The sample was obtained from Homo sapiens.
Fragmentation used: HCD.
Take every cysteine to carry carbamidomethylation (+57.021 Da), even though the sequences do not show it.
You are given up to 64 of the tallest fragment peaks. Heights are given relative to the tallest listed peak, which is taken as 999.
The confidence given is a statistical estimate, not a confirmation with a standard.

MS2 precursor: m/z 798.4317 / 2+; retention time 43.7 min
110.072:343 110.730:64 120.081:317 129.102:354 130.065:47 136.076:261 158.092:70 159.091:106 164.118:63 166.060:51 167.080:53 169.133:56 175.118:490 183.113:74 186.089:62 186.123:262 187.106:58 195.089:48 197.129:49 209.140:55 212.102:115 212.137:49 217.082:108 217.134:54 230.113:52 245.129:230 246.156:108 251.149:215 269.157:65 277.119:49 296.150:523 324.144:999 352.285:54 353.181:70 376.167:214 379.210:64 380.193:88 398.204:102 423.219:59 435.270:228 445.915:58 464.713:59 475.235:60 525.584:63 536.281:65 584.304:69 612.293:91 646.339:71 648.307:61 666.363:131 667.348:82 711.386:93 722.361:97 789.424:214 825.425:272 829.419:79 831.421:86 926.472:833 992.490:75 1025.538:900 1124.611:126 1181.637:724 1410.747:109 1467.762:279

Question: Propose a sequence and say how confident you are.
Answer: KGTQGVVTNFEIFR (99%)

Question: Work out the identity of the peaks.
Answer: 175.12 (y1 +R), 435.27 (y3 +IF), 711.39 (y5 +FE), 825.43 (y6 +N), 926.47 (y7 +T), 1025.54 (y8 +V), 1124.61 (y9 +V), 1181.64 (y10 +G), 1410.75 (y12 +TQ), 1467.76 (y13 +G), 186.12 (b2 +KG), 158.09 (y1-NH3), 646.34 (y11-H2O++), 269.16 (b3-H2O), 398.20 (b4-NH3), 789.42 (p-H2O++), 186.09 (int. QG), 212.10 (int. TQ-H2O), 230.11 (int. TQ), 277.12 (int. FE), 120.08 (Imm-F)